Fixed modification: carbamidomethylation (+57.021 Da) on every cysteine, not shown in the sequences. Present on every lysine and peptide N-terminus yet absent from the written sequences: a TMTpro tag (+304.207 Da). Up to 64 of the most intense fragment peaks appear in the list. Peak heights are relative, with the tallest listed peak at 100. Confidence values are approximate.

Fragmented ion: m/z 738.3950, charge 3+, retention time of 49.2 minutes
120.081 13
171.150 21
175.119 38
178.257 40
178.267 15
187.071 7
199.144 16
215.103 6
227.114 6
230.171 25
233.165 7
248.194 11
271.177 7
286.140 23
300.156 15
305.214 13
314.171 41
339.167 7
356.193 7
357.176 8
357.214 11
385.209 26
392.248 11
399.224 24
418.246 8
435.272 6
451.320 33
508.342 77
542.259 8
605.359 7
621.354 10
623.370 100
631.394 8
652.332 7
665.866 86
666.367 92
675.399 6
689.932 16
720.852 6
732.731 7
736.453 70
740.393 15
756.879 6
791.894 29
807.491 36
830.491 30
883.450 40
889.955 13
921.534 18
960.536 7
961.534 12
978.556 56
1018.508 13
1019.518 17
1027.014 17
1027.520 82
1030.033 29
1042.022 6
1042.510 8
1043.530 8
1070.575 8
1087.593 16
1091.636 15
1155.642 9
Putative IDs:
1) STQFDSRQEGAAPVFIR: almost certain
Calculated mass: 2212.1561 Da; Neutral mass: 2212.163 Da
Fragment matches: 120.081: imm(F), 175.119: y1, 271.177: y2-NH3, 305.214: tag ion, 392.248: b1, 418.246: y3-NH3, 435.272: y3, 621.354: b3, 631.394: y5, 665.866: y12++, 666.367: y12++ 13C, 720.852: b10++, 791.894: b12++, 830.491: y8, 883.450: b5, 889.955: b14++, 1087.593: y10

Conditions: Sampled organism(s): Mus musculus. Sample details: material: heart. Enzyme: trypsin. Precursors were fragmented using HCD; instrument: Orbitrap Fusion Lumos.